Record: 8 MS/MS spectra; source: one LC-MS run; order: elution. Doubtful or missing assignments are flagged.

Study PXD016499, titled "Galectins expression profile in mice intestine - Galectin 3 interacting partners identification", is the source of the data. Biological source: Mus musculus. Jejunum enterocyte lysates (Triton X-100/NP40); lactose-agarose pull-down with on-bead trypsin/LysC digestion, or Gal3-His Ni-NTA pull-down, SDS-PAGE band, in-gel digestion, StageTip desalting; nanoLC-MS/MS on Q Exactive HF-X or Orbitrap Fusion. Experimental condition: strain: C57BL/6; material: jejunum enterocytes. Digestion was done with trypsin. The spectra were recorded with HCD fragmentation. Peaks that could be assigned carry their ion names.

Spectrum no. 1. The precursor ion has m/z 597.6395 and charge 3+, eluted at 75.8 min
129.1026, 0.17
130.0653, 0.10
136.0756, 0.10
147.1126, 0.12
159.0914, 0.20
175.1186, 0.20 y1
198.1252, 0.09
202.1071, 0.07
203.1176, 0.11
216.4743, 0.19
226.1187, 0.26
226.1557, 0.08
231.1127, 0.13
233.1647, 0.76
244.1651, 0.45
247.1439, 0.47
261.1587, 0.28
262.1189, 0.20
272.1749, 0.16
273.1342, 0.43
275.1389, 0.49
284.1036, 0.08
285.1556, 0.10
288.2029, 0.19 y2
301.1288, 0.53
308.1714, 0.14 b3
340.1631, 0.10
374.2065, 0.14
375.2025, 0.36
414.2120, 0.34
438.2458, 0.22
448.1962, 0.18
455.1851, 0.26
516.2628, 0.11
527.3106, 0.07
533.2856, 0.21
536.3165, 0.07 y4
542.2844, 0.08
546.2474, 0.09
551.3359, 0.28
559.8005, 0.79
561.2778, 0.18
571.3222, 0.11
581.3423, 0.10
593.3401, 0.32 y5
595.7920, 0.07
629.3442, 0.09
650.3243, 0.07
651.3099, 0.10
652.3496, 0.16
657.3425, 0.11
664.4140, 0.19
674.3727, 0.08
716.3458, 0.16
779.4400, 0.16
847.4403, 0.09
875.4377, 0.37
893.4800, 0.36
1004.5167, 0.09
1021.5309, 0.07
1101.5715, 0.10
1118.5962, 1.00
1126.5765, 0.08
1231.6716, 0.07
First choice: GIHFTVEEGDLGFTLR
Match confidence: 0.90
Theoretical neutral mass: 1789.8999 Da; Cleavages seen: 5 of 15; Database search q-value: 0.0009; Protein match: Rhophilin-2 (Rhpn2, Q8BWR8); Organism: Mus musculus
Further peaks fit a co-eluting peptide: LFNWIPQNDLLGHPK, charge 3, m/z 597.99; its peaks: y1 147.1126, y2 244.1651, b2 261.1587, b3 375.2025, y4 438.2458, b4 561.2778, y6 664.4140, y7 779.4400, y8 893.4800, y10 1118.5962, y11 1231.6716

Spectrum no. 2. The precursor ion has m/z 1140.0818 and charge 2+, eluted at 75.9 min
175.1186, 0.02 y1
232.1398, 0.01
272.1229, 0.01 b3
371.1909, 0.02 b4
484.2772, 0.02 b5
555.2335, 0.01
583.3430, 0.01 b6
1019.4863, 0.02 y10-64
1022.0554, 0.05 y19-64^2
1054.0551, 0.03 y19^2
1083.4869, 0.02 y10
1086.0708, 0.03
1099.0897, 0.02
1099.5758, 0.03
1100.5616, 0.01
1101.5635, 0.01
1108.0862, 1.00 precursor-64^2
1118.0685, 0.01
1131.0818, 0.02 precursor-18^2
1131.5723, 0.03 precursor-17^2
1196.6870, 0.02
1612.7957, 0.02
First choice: GDVVIVLTGWRPGSGFTNTM(+15.99)R
Match confidence: 0.90
Theoretical neutral mass: 2278.1528 Da; Cleavages seen: 7 of 20; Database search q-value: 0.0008; Protein match: Pyruvate kinase PKM (Pkm, P52480); Organism: Mus musculus

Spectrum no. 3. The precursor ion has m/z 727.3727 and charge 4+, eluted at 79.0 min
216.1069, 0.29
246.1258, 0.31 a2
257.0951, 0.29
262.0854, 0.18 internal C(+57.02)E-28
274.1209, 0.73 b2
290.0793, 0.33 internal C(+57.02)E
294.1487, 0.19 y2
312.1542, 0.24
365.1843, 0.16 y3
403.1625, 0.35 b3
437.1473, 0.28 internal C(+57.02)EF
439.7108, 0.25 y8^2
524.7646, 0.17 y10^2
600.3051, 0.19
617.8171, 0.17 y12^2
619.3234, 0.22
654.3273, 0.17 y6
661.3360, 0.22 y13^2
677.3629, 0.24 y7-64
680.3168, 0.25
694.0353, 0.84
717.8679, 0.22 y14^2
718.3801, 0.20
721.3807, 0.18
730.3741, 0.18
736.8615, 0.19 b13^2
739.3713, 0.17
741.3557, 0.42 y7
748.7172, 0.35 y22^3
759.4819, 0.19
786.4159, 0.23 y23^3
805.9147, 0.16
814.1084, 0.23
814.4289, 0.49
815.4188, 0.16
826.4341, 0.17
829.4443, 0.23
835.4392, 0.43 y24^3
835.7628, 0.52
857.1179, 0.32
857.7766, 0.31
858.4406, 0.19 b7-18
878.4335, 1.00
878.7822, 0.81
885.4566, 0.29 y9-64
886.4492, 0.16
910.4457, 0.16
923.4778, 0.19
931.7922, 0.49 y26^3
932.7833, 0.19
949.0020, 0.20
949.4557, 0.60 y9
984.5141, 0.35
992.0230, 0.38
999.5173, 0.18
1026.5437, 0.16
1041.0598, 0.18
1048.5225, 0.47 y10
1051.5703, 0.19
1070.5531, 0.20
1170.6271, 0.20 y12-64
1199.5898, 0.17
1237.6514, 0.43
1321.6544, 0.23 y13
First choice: IC(+57.02)EFLGRPLGEEALSSVVAHSAFAAM(+15.99)K
Match confidence: 0.99
Theoretical neutral mass: 2905.4466 Da; Cleavages seen: 15 of 26; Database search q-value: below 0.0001; Protein match: Sulfotransferase 2B1 (Sult2b1, O35400); Organism: Mus musculus

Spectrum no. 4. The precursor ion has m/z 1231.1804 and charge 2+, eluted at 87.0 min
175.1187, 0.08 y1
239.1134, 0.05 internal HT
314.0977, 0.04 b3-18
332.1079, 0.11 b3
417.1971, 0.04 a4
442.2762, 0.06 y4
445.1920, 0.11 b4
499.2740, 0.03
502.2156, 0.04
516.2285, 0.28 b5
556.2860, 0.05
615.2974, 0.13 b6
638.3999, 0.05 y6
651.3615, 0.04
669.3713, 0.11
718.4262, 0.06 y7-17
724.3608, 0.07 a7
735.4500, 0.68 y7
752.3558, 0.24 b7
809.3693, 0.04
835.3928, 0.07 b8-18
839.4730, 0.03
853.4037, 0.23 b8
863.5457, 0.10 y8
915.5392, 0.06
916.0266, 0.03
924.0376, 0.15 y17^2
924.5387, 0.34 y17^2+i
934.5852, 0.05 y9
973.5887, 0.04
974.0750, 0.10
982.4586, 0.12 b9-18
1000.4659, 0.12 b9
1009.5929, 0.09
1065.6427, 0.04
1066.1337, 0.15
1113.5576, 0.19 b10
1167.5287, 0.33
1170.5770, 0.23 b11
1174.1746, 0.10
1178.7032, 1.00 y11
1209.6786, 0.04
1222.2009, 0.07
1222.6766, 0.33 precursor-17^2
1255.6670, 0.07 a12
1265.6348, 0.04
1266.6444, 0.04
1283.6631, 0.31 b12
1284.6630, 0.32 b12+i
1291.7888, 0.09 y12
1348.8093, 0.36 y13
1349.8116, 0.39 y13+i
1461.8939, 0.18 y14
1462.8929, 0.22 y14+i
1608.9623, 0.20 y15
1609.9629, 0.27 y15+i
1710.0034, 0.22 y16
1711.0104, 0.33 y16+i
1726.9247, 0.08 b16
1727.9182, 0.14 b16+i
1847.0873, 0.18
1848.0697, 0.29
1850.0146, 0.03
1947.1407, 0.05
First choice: DTDIAVHTFLGIPFAKPPVGPLR
Match confidence: 0.99
Theoretical neutral mass: 2460.3529 Da; Cleavages seen: 16 of 22; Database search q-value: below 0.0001; Protein match: Pyrethroid hydrolase Ces2e (Ces2e, Q8BK48); Organism: Mus musculus

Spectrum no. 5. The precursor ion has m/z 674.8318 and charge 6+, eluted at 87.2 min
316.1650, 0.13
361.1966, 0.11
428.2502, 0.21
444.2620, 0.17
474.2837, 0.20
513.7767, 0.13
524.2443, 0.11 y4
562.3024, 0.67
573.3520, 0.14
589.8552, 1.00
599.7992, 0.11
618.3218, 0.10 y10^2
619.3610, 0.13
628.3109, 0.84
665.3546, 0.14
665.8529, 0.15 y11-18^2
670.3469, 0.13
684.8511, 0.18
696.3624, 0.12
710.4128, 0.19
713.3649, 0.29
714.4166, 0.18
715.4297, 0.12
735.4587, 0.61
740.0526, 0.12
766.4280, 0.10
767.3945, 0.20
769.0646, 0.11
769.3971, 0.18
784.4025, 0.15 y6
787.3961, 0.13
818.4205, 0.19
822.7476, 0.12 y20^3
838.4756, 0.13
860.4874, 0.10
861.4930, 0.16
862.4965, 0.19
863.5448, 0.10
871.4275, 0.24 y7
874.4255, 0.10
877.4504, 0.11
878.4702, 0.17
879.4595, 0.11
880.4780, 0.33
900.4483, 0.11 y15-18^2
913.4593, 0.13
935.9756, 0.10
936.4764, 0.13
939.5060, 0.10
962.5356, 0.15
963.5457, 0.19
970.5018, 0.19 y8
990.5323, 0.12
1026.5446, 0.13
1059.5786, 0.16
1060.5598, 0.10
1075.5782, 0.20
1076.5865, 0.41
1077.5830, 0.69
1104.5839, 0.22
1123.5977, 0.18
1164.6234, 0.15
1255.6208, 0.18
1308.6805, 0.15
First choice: NPQTHLKDPDM(+15.99)VWDFWSLRPESLHQVSFLFSDR
Match confidence: 0.60
Further peaks fit a co-eluting peptide: ELFSPLHALNFGIGGDSTQHVLWR, charge 4, m/z 674.35; its peaks: y2 361.1966, y3 474.2837, y4 573.3520, y5 710.4128, y6 838.4756, y8 1026.5446, y11 1255.6208

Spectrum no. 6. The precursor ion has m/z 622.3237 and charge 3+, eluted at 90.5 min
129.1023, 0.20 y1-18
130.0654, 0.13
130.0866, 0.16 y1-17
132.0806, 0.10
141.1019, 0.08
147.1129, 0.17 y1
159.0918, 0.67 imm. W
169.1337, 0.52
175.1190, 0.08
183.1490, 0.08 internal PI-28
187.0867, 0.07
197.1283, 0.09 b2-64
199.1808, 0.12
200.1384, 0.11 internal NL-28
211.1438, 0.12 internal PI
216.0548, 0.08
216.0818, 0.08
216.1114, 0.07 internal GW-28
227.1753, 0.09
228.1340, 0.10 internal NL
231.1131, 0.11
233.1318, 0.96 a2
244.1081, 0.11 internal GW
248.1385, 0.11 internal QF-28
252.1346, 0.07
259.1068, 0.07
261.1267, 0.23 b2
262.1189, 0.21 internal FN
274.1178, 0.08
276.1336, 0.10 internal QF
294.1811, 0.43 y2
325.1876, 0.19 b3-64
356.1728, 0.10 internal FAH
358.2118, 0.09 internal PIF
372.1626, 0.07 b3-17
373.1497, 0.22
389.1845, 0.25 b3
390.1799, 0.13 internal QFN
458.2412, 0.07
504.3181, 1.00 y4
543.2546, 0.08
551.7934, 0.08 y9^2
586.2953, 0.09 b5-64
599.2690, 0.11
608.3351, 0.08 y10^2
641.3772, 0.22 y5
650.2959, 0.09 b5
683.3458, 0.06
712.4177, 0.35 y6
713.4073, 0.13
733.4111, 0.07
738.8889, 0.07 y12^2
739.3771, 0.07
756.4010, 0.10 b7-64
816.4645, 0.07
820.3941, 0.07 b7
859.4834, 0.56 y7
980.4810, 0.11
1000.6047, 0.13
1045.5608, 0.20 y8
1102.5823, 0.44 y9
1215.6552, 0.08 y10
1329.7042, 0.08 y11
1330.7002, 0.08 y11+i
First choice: M(+15.99)LQFNLGWFAHPIFK
Match confidence: 0.99
Theoretical neutral mass: 1863.9494 Da; Cleavages seen: 12 of 14; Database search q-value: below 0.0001; Protein match: Lactase/phlorizin hydrolase (Lct, F8VPT3); Organism: Mus musculus

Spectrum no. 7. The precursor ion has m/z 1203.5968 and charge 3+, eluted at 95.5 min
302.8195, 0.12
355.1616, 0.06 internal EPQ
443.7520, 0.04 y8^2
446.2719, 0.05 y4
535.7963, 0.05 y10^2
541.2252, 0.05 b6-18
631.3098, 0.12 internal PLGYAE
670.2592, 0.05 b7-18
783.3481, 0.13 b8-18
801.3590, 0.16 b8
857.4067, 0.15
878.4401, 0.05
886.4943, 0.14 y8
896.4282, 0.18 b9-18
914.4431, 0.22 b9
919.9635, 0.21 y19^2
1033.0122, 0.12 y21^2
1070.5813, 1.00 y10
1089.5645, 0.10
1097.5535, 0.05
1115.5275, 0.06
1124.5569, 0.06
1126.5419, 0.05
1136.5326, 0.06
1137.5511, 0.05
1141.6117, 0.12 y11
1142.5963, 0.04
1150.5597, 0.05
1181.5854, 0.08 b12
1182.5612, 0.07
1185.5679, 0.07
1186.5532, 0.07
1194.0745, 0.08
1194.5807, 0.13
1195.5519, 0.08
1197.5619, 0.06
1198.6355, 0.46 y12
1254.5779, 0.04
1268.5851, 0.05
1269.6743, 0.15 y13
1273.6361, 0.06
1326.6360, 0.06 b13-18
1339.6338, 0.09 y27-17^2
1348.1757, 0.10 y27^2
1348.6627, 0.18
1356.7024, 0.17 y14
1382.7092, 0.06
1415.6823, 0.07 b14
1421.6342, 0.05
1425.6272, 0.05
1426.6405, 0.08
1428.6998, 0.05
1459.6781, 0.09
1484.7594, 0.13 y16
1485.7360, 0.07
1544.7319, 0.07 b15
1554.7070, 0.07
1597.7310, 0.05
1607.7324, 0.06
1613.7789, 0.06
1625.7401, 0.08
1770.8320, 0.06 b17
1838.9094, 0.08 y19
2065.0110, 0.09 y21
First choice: EGSLGDELLPLGYAEPEPQEGASAGAPSPTLELASR
Match confidence: 0.90
Theoretical neutral mass: 3607.7530 Da; Cleavages seen: 14 of 35; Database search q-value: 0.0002; Protein match: BTB/POZ domain-containing protein KCTD12 (Kctd12, Q6WVG3); Organism: Mus musculus

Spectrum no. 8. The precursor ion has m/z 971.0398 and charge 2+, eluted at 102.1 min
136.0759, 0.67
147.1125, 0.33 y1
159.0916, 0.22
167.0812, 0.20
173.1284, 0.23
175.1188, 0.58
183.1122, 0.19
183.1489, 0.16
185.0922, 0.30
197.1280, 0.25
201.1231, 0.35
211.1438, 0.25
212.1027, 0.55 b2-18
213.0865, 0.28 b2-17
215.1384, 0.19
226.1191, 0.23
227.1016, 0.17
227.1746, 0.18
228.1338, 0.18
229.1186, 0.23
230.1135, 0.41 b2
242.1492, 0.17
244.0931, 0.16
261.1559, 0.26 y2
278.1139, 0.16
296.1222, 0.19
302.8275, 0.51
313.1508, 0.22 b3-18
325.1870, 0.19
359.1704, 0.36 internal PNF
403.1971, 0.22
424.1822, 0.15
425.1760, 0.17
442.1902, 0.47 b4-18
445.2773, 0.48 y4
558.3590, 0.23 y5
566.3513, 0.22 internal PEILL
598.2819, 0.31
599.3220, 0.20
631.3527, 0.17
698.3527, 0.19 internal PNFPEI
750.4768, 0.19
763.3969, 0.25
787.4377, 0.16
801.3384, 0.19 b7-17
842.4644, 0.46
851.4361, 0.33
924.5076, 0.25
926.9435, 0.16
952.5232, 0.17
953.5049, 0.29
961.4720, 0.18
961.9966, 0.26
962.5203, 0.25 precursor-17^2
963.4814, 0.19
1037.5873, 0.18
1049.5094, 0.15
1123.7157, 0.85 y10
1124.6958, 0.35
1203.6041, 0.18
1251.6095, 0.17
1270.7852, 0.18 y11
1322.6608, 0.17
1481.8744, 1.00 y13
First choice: QTTEPNFPEILLIAINK
Match confidence: 0.99
Theoretical neutral mass: 1940.0619 Da; Cleavages seen: 8 of 16; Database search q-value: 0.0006; Protein match: Unconventional myosin-VIIa (Myo7a, P97479); Organism: Mus musculus